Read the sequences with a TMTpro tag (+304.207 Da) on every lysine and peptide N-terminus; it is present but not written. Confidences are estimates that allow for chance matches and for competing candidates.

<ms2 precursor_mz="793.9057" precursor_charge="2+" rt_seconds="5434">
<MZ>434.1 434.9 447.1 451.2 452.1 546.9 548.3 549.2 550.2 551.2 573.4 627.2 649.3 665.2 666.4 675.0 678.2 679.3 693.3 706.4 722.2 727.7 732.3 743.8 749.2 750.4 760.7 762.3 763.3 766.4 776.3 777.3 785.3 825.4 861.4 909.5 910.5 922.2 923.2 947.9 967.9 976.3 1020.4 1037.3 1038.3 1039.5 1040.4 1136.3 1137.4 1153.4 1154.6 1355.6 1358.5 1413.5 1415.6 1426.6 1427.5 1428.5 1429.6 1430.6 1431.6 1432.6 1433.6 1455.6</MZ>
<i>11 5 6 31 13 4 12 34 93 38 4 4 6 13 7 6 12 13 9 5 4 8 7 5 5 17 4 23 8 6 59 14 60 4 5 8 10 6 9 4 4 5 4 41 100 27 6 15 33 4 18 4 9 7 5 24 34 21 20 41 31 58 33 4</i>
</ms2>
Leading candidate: EDEDEDVK (confident, 98%)
Modified residues: only the fixed ones; Precursor error: +0.0 ppm; Bonds covered: 6 of 7; Measured neutral mass: 1585.797 Da; Order not fixed by the main ion series: D4-E5
Interpreted peaks: b1+ 434.1, y1+ 451.2, b2+ 549.2, y2+ 550.2, y2+ 13C 551.2, y3+ 665.2, y3+ 13C 666.4, b3+ 678.2, y5+ 909.5, b5+ 922.2, y6-H2O+ 1020.4, b6+ 1037.3, y6+ 1038.3, b7+ 1136.3, y7+ 1153.4

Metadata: The sample was sourced from Mus musculus. Recorded for this sample: strain: E14 embryonic stem cells, DPY30-mAID; material: cells; extract: immunoprecipitate; mixed conditions: vehicle (DMSO) 0 h and auxin 8 h; anti-RNA polymerase II and IgG control pull-downs. Proteins were proteolysed with trypsin. The measurements used Orbitrap Fusion Lumos as the mass spectrometer and CID for fragmentation. MS2 resolution: low (0.5 m/z tolerance).